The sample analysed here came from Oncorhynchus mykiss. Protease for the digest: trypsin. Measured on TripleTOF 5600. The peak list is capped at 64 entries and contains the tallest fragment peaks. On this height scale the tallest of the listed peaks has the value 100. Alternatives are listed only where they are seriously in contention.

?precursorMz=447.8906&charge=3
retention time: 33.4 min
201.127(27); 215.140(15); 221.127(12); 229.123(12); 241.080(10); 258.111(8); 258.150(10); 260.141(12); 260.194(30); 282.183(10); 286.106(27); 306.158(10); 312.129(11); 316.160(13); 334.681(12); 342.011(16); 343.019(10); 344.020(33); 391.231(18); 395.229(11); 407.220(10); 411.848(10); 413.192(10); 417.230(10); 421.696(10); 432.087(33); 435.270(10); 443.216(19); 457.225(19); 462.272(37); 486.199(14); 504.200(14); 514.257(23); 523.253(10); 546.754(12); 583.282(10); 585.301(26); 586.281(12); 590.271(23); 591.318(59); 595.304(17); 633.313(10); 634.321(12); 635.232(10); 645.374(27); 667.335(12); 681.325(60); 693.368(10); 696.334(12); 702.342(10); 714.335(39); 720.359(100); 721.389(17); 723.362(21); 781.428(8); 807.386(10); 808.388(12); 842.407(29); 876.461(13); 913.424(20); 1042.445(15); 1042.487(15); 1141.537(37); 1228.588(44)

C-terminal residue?
The residue is arginine (R).

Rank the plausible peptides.
LSVEAQEAAHMR 0.99

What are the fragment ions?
{"y2": 306.158, "y3": 443.216, "y4": 514.257, "y5": 585.301, "y6": 714.335, "y7": 842.407, "y7++": 421.696, "y8": 913.424, "y8++": 457.225, "y9": 1042.487, "y10": 1141.537, "y11": 1228.588, "b2": 201.127, "y6-H2O": 696.334, "y7-NH3++": 413.192, "b3-H2O": 282.183}

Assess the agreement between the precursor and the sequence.
Since the calculated m/z is 447.8908, the error works out to -0.5 ppm.